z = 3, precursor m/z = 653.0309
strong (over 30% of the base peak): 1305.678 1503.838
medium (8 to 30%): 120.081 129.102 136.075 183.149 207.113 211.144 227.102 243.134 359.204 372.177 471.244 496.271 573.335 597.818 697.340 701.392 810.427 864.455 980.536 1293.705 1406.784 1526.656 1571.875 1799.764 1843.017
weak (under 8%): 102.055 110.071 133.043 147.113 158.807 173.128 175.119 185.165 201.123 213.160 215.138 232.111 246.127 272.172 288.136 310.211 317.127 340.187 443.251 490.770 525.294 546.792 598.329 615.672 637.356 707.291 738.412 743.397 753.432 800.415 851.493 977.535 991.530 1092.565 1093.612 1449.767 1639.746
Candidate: KQSPPLSLEIYQTLSPR (confidence 99%)
Mass error: +1.5 ppm
Explained intensity: 23%
Backbone bonds with an ion: 10 of 16
From protein: Stromal interaction molecule 2 (STIM2, Q9P246)
Position in protein: 607-623
Organism: Homo sapiens
Residues the ladder does not order: K1-S7
Identified fragments: y1 +R at 175.119 | y2 +P at 272.172 | y3 +S at 359.204 | y5 +TL at 573.335 | y6 +Q at 701.392 | y7 +Y at 864.455 | y8 +I at 977.535 | b7 at 738.412 | b8 +L at 851.493 | b9 +E at 980.536 | b9^2 at 490.770 | b10 +I at 1093.612 | b13^2 +YQT at 743.397 | b2-18^2 at 120.081 | internal-LSLE at 443.251 | internal-PPLSLE at 637.356 | immonium E at 102.055 | immonium Y at 136.075

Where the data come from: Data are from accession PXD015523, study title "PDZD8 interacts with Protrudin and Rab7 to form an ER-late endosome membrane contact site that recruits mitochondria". The sample originates from Homo sapiens. The sample: strain: HCT116; material: cells; treatment: DSP crosslinking; extract: immunoprecipitation, on-bead tryptic digest. Protease: trypsin. Spectra from Q Exactive Plus. Fragment m/z values are singly charged equivalents where a charge could be assigned, and as recorded otherwise.